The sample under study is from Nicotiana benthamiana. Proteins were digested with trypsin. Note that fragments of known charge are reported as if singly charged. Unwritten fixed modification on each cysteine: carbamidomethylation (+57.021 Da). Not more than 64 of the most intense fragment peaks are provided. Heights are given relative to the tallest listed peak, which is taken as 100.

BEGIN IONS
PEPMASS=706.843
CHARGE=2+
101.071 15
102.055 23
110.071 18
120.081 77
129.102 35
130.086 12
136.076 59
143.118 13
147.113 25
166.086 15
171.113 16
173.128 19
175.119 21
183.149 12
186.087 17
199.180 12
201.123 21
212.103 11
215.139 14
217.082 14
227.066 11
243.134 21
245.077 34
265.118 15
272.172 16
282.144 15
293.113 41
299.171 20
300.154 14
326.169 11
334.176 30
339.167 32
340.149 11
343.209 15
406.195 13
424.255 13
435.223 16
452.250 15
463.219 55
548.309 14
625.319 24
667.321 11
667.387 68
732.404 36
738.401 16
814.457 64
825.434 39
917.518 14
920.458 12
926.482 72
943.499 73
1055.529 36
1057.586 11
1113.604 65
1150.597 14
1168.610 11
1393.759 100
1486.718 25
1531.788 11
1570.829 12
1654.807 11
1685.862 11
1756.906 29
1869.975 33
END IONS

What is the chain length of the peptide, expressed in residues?
The peptide is 12 residues long.

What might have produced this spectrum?
EDLETSLSDYLK
Confidence: 0.99

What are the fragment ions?
102.055 a1, 129.102 y1-H2O, 130.086 y1-NH3, 136.076 imm Y, 147.113 y1, 217.082 a2, 227.066 b2-H2O, 245.077 b2, 340.149 b3-H2O, 625.319 y5, 738.401 y6, 825.434 y7, 926.482 y8, 1055.529 y9, 1150.597 y10-H2O, 1168.610 y10

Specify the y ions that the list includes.
y1, y5, y6, y7, y8, y9 and y10.

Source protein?
Protein HGV2 (LOC107824241, A0A1S4CZQ9, Nicotiana tabacum), residues 246 to 257.

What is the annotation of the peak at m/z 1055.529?
The annotation at m/z 1055.529 is y9, which stands for the last 9 residues (ETSLSDYLK), charge 1+.